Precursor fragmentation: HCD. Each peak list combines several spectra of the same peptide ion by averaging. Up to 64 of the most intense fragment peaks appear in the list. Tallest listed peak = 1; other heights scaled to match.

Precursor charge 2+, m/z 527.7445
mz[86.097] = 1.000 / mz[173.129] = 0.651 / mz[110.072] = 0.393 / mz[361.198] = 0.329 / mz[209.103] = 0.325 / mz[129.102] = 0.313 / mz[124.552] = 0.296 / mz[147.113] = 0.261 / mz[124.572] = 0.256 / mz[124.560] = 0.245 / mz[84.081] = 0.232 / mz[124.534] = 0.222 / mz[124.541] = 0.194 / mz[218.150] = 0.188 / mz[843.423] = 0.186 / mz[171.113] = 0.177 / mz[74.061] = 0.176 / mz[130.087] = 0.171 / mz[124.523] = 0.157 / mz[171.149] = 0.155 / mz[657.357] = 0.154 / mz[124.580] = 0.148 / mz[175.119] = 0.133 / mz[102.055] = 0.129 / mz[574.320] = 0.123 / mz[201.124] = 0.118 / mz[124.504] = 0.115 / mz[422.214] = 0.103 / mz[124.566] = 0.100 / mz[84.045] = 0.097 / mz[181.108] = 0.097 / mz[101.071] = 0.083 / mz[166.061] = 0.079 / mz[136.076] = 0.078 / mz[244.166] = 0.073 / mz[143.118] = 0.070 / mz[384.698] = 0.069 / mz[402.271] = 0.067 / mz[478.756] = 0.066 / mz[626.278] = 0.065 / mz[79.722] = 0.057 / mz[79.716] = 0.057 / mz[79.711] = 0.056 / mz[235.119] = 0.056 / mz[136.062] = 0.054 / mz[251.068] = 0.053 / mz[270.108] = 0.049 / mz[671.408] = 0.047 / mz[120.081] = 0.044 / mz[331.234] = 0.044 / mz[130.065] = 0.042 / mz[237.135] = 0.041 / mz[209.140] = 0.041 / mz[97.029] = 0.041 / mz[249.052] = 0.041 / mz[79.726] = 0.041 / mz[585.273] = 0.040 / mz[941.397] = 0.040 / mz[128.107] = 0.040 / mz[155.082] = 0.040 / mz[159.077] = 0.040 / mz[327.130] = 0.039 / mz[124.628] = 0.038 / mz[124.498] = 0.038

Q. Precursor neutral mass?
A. Take the m/z, subtract 1.00728, multiply what remains by 2, and you get 1053.474 Da.

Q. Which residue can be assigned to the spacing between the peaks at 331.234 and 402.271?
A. Spacing 71.037 -> alanine (A), residue mass 71.037.

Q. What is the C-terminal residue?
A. K = lysine.

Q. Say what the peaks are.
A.
* 147.113 = y1
* 218.150 = y2
* 331.234 = y3
* 402.271 = y4
* 574.320 = y6
* 941.397 = y9
* 171.113 = b2
* 129.102 = y1-H2O
* 130.087 = y1-NH3
* 201.124 = y2-NH3
* 657.357 = y7-H3PO4
* 843.423 = y9-H3PO4
* 422.214 = y9-H3PO4^2
* 626.278 = b7-H3PO4
* 143.118 = a2
* 478.756 = precursor-H3PO4^2
* 84.045 = imm E-H2O
* 84.081 = imm K-NH3
* 86.097 = imm L/I
* 102.055 = imm E

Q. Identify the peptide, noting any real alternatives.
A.
* LGET[Phospho]GDAIAK, probability 99%

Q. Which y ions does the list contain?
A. y1, y2, y3, y4, y6 and y9.